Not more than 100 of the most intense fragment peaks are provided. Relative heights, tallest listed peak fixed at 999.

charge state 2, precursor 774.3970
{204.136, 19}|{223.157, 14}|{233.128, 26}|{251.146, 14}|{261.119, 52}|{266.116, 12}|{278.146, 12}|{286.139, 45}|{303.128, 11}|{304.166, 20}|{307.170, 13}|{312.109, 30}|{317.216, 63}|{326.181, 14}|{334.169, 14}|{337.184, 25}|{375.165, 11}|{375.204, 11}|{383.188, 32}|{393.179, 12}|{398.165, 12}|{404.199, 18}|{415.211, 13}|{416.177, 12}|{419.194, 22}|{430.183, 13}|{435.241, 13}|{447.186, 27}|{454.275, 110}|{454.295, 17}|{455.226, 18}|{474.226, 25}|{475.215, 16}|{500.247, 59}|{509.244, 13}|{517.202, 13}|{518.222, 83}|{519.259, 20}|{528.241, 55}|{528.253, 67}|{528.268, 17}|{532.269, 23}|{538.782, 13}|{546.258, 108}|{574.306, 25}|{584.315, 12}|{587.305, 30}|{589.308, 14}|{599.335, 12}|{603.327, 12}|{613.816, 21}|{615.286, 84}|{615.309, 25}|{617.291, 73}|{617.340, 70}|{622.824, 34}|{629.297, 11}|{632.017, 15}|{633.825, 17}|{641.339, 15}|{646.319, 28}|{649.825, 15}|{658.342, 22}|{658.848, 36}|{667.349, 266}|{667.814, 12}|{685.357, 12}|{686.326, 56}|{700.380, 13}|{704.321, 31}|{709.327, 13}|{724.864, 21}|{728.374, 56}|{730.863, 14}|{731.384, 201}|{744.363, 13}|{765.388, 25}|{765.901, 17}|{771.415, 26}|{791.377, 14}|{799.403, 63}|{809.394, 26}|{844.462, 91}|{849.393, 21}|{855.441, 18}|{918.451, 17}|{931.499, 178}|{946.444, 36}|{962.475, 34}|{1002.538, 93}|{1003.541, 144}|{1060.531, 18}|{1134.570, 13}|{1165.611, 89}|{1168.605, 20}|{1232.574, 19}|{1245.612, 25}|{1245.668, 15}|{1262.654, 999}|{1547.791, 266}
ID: VDAPYASINYHIGK
Est. probability: 0.50
Alternative assignments: VDAPYASLNYHIGK, probability 0.50
The sequence fits with Ile and with Leu.
Observed mass: 1546.779 Da
Fragment assignments for the first candidate: 204.136 y2; 317.216 y3; 454.275 y4; 617.340 y5; 731.384 y6; 844.462 y7; 931.499 y8; 1002.538 y9; 1165.611 y10; 1262.654 y11; 667.349 y12²⁺; 724.864 y13²⁺; 286.139 b3; 383.188 b4; 546.258 b5; 617.291 b6; 704.321 b7; 574.306 y10-H2O²⁺; 1245.612 y11-NH3; 622.824 y11-H2O²⁺; 658.342 y12-H2O²⁺; 658.848 y12-NH3²⁺; 528.241 b5-H2O; 686.326 b7-H2O; 799.403 b8-H2O; 765.388 p-H2O²⁺; 1547.791 p; 419.194 internal-PYAS; 447.186 internal-DAPY; 528.253 internal-INYH; 646.319 internal-PYASIN

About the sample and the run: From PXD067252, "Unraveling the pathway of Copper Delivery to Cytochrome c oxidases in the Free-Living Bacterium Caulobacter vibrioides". Sample source (organism): Caulobacter vibrioides NA1000. Sample details: strain: NA1000; material: whole cells. Digestion was done with trypsin. The experiment used timsTOF Pro as its mass spectrometer.